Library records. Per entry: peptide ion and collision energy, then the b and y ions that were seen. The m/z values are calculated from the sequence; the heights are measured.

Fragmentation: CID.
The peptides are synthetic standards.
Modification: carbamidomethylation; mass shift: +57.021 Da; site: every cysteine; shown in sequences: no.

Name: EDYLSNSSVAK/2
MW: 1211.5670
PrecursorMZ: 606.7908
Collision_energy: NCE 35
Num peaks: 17
218.150 8 y2
245.077 3 b2
317.218 3 y3
403.224 3 y8(2+)
404.250 9 y4
408.140 9 b3
484.756 8 y9(2+)
491.282 15 y5
521.224 9 b4
542.269 1 y10(2+)
692.357 100 y7
722.299 1 b6
805.441 21 y8
809.331 1 b7
968.505 11 y9
995.432 1 b9
1066.469 2 b10

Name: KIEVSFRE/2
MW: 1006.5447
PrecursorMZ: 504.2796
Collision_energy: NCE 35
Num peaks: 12
242.186 7 b2
304.162 2 y2
371.229 6 b3
430.753 8 b7(2+)
440.232 14 y7(2+)
451.230 6 y3
470.297 6 b4
538.262 29 y4
557.329 1 b5
637.330 36 y5
766.373 100 y6
879.457 61 y7

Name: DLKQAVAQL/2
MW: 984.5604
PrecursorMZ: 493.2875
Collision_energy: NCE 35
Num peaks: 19
229.118 9 b2
243.140 9 b4(2+)
260.160 16 y2
328.192 4 b6(2+)
331.198 62 y3
357.213 6 b3
363.711 16 b7(2+)
379.232 2 y7(2+)
427.740 80 b8(2+)
430.266 15 y4
435.774 1 y8(2+)
485.272 21 b4
501.303 1 y5
556.309 19 b5
629.362 13 y6
655.377 100 b6
726.414 35 b7
757.457 21 y7
854.473 18 b8

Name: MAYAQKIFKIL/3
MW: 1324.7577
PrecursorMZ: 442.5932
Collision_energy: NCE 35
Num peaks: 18
132.102 1 y1
203.085 14 b2
245.186 4 y2
317.220 4 y5(2+)
347.173 1 b6(2+)
366.148 5 b3
373.281 2 y3
381.268 2 y6(2+)
403.715 3 b7(2+)
437.185 3 b4
480.816 16 y8(2+)
520.349 7 y4
541.297 2 b9(2+)
562.347 91 y9(2+)
565.244 2 b5
597.839 100 b10(2+)
633.433 3 y5
693.339 2 b6

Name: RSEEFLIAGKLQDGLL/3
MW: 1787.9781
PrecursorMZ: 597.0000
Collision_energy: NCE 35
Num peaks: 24
245.186 2 y2
381.693 5 b6(2+)
417.234 7 y4
438.235 24 b7(2+)
457.769 8 y9(2+)
473.753 32 b8(2+)
502.226 4 b4
514.311 7 y10(2+)
545.293 3 y5
566.311 5 b10(2+)
570.853 1 y11(2+)
622.854 5 b11(2+)
649.294 4 b5
658.377 1 y6
686.883 31 b12(2+)
744.396 11 b13(2+)
762.378 13 b6
772.907 71 b14(2+)
786.472 2 y7
829.449 100 b15(2+)
843.493 22 y8
875.462 9 b7
914.531 10 y9
946.499 2 b8

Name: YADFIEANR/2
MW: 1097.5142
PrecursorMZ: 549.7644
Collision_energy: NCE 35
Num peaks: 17
175.119 2 y1
235.108 30 b2
289.162 10 y2
350.135 31 b3
360.199 29 y3
432.714 5 y7(2+)
468.233 1 y8(2+)
489.242 100 y4
497.203 27 b4
602.326 70 y5
610.287 52 b5
739.330 17 b6
749.394 38 y6
810.367 9 b7
864.421 95 y7
924.410 4 b8
935.458 9 y8